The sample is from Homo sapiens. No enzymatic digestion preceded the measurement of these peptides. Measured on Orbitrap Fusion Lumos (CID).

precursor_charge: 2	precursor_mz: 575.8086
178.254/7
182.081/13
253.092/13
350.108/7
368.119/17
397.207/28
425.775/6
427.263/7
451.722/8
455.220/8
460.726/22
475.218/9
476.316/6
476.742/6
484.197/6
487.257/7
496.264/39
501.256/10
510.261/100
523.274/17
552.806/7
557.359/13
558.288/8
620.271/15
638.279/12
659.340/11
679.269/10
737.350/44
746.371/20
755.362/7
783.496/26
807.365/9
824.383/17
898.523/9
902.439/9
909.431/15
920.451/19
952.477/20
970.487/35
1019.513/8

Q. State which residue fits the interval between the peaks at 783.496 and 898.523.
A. Taking the difference yields 115.027, in agreement with aspartate (D), residue mass 115.027.

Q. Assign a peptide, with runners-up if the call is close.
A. DHDPVDKIVL
Match confidence: high
Not ruled out: none found

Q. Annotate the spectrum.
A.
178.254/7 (unknown)
182.081/13 (unknown)
253.092/13 (b_2)
350.108/7 (b_3-18)
368.119/17 (b_3)
397.207/28 (unknown)
425.775/6 (unknown)
427.263/7 (unknown)
451.722/8 (b_8-18^2)
455.220/8 (unknown)
460.726/22 (b_8^2)
475.218/9 (unknown)
476.316/6 (unknown)
476.742/6 (unknown)
484.197/6 (unknown)
487.257/7 (unknown)
496.264/39 (unknown)
501.256/10 (b_9-18^2)
510.261/100 (b_9^2)
523.274/17 (unknown)
552.806/7 (unknown)
557.359/13 (unknown)
558.288/8 (unknown)
620.271/15 (unknown)
638.279/12 (unknown)
659.340/11 (unknown)
679.269/10 (b_6)
737.350/44 (unknown)
746.371/20 (unknown)
755.362/7 (unknown)
783.496/26 (y_7)
807.365/9 (b_7)
824.383/17 (unknown)
898.523/9 (y_8)
902.439/9 (b_8-18)
909.431/15 (unknown)
920.451/19 (b_8)
952.477/20 (unknown)
970.487/35 (unknown)
1019.513/8 (b_9)
Probably mixed in: EIYSYVSKY (2+), giving y_1 182.081, y_3 397.207, y_5 659.340, y_6 746.371, b_6 755.362, y_7 909.431, b_8 970.487